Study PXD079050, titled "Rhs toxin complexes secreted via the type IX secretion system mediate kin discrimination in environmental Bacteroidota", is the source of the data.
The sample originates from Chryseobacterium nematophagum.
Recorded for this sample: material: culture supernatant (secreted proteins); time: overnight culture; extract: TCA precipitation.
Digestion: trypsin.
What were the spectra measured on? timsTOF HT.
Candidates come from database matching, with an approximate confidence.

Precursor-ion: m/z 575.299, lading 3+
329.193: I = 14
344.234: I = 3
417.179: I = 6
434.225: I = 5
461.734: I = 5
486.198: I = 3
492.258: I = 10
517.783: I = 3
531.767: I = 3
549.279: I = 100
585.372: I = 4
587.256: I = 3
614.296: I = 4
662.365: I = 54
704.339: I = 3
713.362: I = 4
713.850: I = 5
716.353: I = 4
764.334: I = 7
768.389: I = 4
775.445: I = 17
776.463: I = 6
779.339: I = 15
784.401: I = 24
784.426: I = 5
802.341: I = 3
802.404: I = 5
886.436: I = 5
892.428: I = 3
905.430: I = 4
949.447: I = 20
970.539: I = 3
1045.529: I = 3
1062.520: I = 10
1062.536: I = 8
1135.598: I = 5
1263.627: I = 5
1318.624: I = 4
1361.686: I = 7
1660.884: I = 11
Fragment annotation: [(329.193, "y3 +PGR"), (492.258, "y4 +Y"), (549.279, "y5 +G"), (662.365, "y6 +L"), (775.445, "y7 +I"), (802.404, "b8"), (949.447, "b9 +M(ox)"), (1062.536, "b10 +I"), (531.767, "b10^2+"), (1361.686, "y13-64"), (704.339, "y13-18^2+"), (768.389, "y14-18^2+"), (784.401, "b8-18"), (417.179, "int PGDF")]
Best match: GIKPGDFSM(ox)ILGYPGR - 0.90
Formula: C78H122N20O22S; Calculated mass: 1722.8763 Da; Share of listed intensity explained: 67%; Bond coverage: 6 of 15; Order not shown by the fragments: G1-S8, P14-R16